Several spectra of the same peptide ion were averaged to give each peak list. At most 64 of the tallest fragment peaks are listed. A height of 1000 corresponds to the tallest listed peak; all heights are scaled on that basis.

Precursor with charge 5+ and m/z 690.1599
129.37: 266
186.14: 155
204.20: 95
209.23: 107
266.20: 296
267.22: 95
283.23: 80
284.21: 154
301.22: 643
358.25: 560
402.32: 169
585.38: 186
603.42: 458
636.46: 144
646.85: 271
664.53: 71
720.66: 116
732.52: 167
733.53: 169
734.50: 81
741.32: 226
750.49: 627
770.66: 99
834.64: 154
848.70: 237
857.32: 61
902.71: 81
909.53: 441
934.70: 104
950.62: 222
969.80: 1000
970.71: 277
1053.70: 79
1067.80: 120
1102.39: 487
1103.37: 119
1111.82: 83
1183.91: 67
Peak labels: 186.14 = y2-H2O, 204.20 = y2, 284.21 = b3-NH3 or y3-NH3, 301.22 = b3 or y3, 402.32 = y4, 585.38 = y6-H2O, 603.42 = y6, 636.46 = b6, 646.85 = b19^3, 732.52 = y7-H2O, 733.53 = y7-NH3, 734.50 = y7-NH3 isotope, 741.32 = b22^3 or y21-H2O^3, 750.49 = y7, 834.64 = b8, 848.70 = b17^2, 950.62 = y9, 969.80 = b19^2, 1067.80 = b21^2, 1102.39 = b22-H2O^2, 1183.91 = b23-H2O^2
Ranking: {"SVNVVHVVDTTGVHGGHIEPVSYISLFSNTPGK": "highly likely, 90%"}
Mods: none | Theoretical neutral mass: 3445.7630 Da | Cleavages seen: 10 of 32 | Stretches of unproven order: S1-H6, D9-H17, I18-E19, P20-V21, S22-I24, S25-L26, S28-N29, T30-P31, G32-K33

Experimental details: The sample was obtained from Zea mays. For these spectra the fragmentation method was HCD. Fragment tolerance: 0.5 m/z.